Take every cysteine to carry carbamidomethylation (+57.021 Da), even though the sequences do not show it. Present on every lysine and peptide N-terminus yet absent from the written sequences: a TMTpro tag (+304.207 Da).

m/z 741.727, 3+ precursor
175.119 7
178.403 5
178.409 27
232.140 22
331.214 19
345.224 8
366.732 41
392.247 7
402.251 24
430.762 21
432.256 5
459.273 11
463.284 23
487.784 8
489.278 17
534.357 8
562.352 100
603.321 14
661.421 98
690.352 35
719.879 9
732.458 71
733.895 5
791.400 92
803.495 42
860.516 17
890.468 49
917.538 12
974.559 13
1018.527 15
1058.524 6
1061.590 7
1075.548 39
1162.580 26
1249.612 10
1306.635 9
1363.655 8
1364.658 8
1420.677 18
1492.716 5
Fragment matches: 175.119 is y1, 232.140 is y2, 345.224 is y3, 432.256 is y4, 489.278 is y5, 603.321 is y6, 690.352 is y7, 791.400 is y8, 890.468 is y9, 1018.527 is y10, 1075.548 is y11, 1162.580 is y12, 1249.612 is y13, 1306.635 is y14, 1363.655 is y15, 1420.677 is y16, 392.247 is b1, 463.284 is b2, 562.352 is b3, 661.421 is b4, 732.458 is b5, 803.495 is b6, 860.516 is b7, 917.538 is b8, 974.559 is b9, 1061.590 is b10, 1058.524 is y11-NH3, 534.357 is a3, 1364.658 is y15 M+1
Peptide candidates:
- SAVVAAGGGSSGQVTSNGSIGR (very strong)
Mods: only the fixed ones; Calculated mass: 2222.1576 Da; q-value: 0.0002; Protein match: Putative lipid scramblase CLPTM1 (CLPTM1, O96005); Residues: 12-33

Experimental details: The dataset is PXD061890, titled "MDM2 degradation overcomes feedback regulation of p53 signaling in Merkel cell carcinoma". Source organism: Homo sapiens. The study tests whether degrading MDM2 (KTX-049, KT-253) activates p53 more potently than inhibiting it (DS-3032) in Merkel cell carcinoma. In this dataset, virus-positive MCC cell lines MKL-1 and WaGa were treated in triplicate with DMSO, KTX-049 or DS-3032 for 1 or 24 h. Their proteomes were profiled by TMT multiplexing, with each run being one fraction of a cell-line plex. Proteolytic enzyme: trypsin. The mass spectrometer used was Orbitrap Fusion Lumos, with HCD as the fragmentation method.